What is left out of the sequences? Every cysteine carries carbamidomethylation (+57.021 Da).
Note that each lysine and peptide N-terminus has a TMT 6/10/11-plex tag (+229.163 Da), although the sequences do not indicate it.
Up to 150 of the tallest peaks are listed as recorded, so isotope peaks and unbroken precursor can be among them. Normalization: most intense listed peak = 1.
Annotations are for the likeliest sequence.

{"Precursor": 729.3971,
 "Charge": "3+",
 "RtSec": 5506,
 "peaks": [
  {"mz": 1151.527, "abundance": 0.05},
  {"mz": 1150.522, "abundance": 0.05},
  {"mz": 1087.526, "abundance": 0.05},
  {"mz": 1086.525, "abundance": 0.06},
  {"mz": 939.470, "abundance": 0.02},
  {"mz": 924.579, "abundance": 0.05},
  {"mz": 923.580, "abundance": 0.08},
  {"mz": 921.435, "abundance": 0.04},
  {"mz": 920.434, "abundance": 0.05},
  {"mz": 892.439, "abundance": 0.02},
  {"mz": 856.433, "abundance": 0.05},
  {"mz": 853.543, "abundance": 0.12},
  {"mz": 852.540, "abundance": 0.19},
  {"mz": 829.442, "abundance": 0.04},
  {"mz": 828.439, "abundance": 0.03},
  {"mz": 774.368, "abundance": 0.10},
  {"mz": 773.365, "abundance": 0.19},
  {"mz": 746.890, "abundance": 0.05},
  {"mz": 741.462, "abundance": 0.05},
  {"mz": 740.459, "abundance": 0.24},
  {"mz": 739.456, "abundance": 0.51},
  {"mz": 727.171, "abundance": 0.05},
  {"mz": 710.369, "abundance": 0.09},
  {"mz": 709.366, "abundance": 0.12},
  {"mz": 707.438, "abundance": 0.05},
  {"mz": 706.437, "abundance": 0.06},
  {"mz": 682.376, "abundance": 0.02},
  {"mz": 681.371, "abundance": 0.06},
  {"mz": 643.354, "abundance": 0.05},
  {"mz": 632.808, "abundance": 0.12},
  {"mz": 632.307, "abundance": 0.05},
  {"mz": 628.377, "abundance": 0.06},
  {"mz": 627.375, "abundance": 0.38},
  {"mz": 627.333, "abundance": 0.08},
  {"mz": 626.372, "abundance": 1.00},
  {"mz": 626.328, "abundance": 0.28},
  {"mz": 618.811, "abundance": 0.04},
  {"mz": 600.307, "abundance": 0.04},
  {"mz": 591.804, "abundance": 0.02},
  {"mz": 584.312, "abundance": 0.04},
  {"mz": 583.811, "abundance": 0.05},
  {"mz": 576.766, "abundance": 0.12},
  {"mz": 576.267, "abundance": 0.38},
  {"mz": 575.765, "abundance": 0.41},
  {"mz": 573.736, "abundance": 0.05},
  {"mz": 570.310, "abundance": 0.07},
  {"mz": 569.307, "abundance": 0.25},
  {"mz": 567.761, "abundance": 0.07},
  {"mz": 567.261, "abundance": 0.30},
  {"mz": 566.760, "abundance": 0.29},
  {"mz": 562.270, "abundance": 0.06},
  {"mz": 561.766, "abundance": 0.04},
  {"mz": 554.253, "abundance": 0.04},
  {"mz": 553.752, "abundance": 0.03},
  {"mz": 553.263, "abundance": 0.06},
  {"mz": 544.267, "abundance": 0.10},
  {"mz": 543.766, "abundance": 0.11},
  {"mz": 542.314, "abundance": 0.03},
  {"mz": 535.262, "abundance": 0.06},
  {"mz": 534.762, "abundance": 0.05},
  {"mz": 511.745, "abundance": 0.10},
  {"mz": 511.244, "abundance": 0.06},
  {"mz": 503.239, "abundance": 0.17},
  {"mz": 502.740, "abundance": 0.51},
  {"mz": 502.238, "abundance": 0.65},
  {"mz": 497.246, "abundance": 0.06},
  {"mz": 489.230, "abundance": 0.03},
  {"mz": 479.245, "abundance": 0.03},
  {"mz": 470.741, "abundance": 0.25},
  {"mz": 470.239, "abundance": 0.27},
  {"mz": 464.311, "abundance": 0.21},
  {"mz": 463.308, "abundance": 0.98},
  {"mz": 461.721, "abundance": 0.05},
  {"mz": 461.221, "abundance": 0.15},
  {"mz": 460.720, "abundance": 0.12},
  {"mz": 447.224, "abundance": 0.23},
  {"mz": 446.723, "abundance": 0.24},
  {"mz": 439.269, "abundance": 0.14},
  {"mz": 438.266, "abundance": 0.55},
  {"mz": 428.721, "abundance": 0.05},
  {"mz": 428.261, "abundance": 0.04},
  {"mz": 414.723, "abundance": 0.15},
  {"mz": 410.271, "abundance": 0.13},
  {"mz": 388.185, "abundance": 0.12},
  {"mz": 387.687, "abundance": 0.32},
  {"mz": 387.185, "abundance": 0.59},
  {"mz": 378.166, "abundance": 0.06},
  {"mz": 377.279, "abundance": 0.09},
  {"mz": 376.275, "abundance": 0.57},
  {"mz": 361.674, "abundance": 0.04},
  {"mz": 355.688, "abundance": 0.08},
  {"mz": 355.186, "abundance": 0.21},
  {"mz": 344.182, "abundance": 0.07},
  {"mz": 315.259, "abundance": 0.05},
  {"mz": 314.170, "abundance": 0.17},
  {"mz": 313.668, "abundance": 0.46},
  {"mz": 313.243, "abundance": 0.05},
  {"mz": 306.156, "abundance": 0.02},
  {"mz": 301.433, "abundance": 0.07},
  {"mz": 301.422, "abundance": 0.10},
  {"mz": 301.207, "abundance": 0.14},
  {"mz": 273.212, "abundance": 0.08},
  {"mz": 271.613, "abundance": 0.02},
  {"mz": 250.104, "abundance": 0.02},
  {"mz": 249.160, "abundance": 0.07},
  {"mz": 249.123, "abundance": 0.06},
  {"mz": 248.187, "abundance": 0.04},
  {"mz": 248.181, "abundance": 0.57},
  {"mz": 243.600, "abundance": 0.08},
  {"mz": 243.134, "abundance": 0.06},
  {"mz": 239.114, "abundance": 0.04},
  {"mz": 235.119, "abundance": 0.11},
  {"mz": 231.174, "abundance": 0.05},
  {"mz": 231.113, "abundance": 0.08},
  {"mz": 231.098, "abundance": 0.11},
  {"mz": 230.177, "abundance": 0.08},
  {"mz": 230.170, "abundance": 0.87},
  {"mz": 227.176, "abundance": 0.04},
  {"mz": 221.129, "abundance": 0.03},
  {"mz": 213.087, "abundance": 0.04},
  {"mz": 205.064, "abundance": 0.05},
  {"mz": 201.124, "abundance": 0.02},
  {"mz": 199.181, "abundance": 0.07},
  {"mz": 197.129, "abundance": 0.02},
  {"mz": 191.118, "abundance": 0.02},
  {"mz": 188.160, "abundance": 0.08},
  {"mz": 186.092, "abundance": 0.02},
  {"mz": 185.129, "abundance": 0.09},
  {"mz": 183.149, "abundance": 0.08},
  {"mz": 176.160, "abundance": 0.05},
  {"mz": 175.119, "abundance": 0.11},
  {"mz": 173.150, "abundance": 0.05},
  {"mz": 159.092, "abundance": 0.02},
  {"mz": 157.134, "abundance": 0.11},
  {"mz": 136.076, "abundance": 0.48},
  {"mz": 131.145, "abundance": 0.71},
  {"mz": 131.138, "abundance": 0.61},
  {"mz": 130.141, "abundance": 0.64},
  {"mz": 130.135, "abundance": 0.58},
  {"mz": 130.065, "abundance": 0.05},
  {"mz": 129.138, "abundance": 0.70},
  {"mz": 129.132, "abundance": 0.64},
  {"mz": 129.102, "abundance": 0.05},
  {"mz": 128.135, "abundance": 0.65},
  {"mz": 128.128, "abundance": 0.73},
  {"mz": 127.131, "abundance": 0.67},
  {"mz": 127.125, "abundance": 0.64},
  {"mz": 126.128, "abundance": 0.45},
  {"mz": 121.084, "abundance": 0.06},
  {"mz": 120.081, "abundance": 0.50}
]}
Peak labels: y1 at 376.28, y2 at 463.31, y3 at 626.37, y4 at 739.46, y5 at 852.54, y6 at 923.58, b1 at 301.21, b2 at 438.27, b3 at 569.31, b4 at 626.33, b4^2 at 313.67, b5 at 773.37, b5^2 at 387.19, b6 at 920.43, b6^2 at 460.72, b7^2 at 511.24, b8 at 1150.52, b8^2 at 575.77, b9^2 at 632.31, b5-CH4SO at 709.37, b6-CH4SO at 856.43, b7-H2O^2 at 502.24, b8-CH4SO at 1086.53, b8-H2O^2 at 566.76, a1 at 273.21, a2 at 410.27, a6 at 892.44, internal-LA-CO at 157.13, internal-LA at 185.13, internal-IL-CO at 199.18, internal-GM[+15.9949] at 205.06, internal-TE-H2O at 213.09, internal-FT-CO at 221.13, internal-IL at 227.18, internal-TE at 231.10, internal-FT-H2O at 231.11, internal-EL at 243.13, internal-FT at 249.12, internal-ELA at 314.17, internal-TEL at 344.18, internal-FTE at 378.17, immonium F at 120.08, immonium Y at 136.08, intact tag at 230.17, reporter ion at 126.13, reporter ion at 127.13, reporter ion at 127.13, reporter ion at 128.13, reporter ion at 128.14, reporter ion at 129.13, reporter ion at 129.14, reporter ion at 130.14, reporter ion at 130.14, reporter ion at 131.14, reporter ion at 131.15, immonium F+i at 121.08, y1+i at 377.28, b5^2+i at 387.69, b5^2+2i at 388.19, b2+i at 439.27, y2+i at 464.31, b7-H2O^2+i at 502.74, b7-H2O^2+2i at 503.24, b8-H2O^2+i at 567.26, b8-H2O^2+2i at 567.76, b3+i at 570.31, b8^2+i at 576.27, b8^2+2i at 576.77, b4+i at 627.33, y3+i at 627.38, y3+2i at 628.38, b5-CH4SO+i at 710.37, y4+i at 740.46, y4+2i at 741.46, b5+i at 774.37, y5+i at 853.54, b6+i at 921.44, y6+i at 924.58, b8-CH4SO+i at 1087.53, b8+i at 1151.53
Ranked matches:
* AHMGM[+15.9949]FTELAILYSK: near certain, 99%
Modified residues: oxidation on M5; Calculated mass: 2185.1681 Da; Precursor mass error: +0.6 ppm; Intensity explained: 80%; Cleavages seen: 14 of 14; Neutral mass: 2185.169 Da; Stretches of unproven order: none

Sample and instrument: The sample was taken from Mus musculus. Recorded for this sample: run type: fraction series; material: hippocampus; time: 12 months of age; extract: RIPA-insoluble fraction (8 M urea, 2% SDS); tmt mix: wild type and N40K transgenic; fraction: 29. Peptides were produced with trypsin as the protease. The spectra come from Q Exactive HF, and fragmentation was by HCD.